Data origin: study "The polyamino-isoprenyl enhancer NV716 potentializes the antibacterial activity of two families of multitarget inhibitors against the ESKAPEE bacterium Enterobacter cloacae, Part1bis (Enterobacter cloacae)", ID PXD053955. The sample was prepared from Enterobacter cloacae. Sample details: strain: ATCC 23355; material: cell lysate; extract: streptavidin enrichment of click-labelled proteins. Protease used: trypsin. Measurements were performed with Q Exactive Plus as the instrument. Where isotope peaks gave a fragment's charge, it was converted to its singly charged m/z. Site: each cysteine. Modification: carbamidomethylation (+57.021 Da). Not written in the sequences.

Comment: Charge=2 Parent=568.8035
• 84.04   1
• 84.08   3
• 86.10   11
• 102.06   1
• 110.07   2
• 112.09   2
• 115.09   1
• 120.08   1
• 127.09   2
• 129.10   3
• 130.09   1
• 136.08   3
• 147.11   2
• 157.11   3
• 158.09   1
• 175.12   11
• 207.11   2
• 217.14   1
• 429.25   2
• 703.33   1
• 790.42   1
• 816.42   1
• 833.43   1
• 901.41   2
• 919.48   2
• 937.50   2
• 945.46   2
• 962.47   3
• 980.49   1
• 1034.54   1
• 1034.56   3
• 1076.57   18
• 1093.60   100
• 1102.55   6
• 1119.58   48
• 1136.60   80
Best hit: [Carbamyl]-RFGGMKIER
Confidence in the match: 20%
Could also be: RFGGMK[Carbamyl]IER (10%)
Localization is not certain.
Neutral mass: 1135.592 Da
Fragment ions (first sequence): 84.04 -> imm. E-H2O | 84.08 -> imm. K-NH3 | 86.10 -> imm. L/I | 102.06 -> imm. E | 112.09 -> imm. R-NH3 | 120.08 -> imm. F | 157.11 -> y1-H2O | 158.09 -> y1-NH3 | 175.12 -> y1 | 703.33 -> b6-NH3 | 790.42 -> y7 | 816.42 -> b7-NH3 | 833.43 -> b7 | 919.48 -> y8-H2O | 937.50 -> y8 | 945.46 -> b8-NH3 | 962.47 -> b8 | 1136.60 -> precursor